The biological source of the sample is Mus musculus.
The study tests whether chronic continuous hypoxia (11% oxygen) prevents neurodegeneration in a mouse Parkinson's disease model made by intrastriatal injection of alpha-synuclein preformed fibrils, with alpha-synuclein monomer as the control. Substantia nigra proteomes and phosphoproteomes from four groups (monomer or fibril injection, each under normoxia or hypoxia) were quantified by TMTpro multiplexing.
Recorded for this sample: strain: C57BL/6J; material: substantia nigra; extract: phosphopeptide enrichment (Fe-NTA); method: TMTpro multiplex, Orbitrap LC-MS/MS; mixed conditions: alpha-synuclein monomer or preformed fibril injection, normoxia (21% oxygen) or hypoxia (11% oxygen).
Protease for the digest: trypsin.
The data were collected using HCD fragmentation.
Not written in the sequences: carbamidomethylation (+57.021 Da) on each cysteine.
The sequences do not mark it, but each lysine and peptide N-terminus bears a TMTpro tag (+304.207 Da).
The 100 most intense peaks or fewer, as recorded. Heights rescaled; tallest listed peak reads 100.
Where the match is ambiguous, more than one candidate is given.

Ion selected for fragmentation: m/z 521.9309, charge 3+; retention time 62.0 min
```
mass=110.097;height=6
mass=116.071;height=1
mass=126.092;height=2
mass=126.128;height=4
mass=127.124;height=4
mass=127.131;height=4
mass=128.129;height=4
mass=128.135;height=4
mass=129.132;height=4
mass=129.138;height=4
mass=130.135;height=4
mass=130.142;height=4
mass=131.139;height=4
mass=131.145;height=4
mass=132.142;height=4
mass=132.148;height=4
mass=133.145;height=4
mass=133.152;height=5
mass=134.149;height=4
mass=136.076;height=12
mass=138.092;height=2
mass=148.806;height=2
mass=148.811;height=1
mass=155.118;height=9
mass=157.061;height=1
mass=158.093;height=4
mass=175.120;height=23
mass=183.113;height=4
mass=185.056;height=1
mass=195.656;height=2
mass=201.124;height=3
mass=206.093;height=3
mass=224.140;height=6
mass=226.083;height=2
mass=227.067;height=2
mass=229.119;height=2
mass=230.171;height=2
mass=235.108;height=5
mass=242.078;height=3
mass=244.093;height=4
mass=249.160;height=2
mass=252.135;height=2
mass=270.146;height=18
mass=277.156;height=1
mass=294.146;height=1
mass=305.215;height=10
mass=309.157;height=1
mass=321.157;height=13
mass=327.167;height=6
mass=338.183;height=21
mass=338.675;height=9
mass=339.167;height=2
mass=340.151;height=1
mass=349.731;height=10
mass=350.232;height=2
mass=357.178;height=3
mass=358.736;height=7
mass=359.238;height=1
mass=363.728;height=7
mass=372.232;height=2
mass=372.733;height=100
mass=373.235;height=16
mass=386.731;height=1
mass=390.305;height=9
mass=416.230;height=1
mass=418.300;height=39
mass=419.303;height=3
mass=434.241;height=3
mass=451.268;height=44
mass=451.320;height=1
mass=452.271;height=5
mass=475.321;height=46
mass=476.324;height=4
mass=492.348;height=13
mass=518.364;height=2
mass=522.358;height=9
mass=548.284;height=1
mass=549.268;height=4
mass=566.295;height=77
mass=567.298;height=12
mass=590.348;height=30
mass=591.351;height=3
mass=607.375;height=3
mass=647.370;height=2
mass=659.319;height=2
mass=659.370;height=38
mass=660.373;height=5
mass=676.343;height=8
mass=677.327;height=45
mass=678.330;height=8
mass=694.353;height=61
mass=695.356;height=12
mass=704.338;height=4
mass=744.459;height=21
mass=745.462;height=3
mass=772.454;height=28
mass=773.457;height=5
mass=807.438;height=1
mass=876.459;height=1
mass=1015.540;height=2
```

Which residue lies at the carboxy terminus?
Arginine, i.e. R.

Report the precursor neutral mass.
Subtract 1.00728 from the m/z and multiply the result by 3: 1562.771 Da.

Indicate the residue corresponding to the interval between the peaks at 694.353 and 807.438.
The residue matching the gap of 113.085 is leucine or isoleucine (L/I), residue mass 113.084.

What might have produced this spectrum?
LGDS[Phospho]LQDLYR, probability 99%

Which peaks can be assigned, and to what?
[(175.12, "y(1)"), (338.18, "y(2)"), (451.27, "y(3)"), (566.30, "y(4)"), (694.35, "y(5)"), (807.44, "y(6)"), (418.30, "b(1)"), (475.32, "b(2)"), (590.35, "b(3)"), (158.09, "y(1)-NH3"), (321.16, "y(2)-NH3"), (434.24, "y(3)-NH3"), (548.28, "y(4)-H2O"), (549.27, "y(4)-NH3"), (676.34, "y(5)-H2O"), (677.33, "y(5)-NH3"), (338.68, "y(5)-H2O(2+)"), (339.17, "y(5)-NH3(2+)"), (876.46, "y(7)-H3PO4"), (659.37, "b(4)-H3PO4"), (772.45, "b(5)-H3PO4"), (1015.54, "b(7)-H3PO4"), (390.31, "a(1)"), (201.12, "internal-DL-CO"), (229.12, "internal-DL"), (244.09, "internal-QD"), (249.16, "internal-LY-CO"), (277.16, "internal-LY"), (357.18, "internal-LQD"), (136.08, "immonium Y"), (305.22, "tag ion"), (126.13, "reporter ion"), (127.12, "reporter ion"), (127.13, "reporter ion"), (128.13, "reporter ion"), (128.14, "reporter ion"), (129.13, "reporter ion"), (129.14, "reporter ion"), (130.14, "reporter ion"), (130.14, "reporter ion"), (131.14, "reporter ion"), (131.15, "reporter ion"), (132.14, "reporter ion"), (132.15, "reporter ion"), (133.15, "reporter ion"), (133.15, "reporter ion"), (134.15, "reporter ion"), (419.30, "b(1) 13C"), (452.27, "y(3) 13C"), (476.32, "b(2) 13C"), (567.30, "y(4) 13C"), (591.35, "b(3) 13C"), (660.37, "b(4)-H3PO4 13C"), (678.33, "y(5)-NH3 13C"), (695.36, "y(5) 13C"), (773.46, "b(5)-H3PO4 13C")]

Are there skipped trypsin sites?
No, none.

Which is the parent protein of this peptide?
Connector enhancer of kinase suppressor of ras 2 (Cnksr2, Q80YA9), residues 903 to 912.

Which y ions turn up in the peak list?
y1, y2, y3, y4, y5 and y6.

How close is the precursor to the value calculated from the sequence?
From the calculated m/z, 521.9295, an error of +2.7 ppm follows.